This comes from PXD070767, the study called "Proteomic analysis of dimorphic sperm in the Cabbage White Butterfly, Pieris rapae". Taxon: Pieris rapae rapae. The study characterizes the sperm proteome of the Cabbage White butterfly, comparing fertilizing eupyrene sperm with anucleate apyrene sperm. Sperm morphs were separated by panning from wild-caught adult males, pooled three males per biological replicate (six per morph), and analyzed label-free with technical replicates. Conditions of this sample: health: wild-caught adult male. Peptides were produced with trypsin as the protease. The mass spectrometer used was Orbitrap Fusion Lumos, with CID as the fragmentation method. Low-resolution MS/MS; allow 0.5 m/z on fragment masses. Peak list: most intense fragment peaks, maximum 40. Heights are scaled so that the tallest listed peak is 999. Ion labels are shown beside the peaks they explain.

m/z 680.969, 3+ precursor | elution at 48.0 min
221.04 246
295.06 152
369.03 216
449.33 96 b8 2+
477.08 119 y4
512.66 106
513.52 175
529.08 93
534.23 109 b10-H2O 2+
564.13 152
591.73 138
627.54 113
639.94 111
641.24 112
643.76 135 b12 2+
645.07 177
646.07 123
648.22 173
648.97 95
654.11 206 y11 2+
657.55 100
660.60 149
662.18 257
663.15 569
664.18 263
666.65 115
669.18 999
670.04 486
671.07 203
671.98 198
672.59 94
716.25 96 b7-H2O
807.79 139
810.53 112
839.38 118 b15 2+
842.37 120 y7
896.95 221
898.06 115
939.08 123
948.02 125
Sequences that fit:
1. EAAHEPVYTSNSDYIGC(+57.02)K (90%)
Modifications: carbamidomethylation on C17; Bonds covered: 6 of 17; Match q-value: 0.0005; Measured neutral mass: 2039.885 Da; Stretches of unproven order: E1-V7, T9-N11, D13-Y14, G16-K18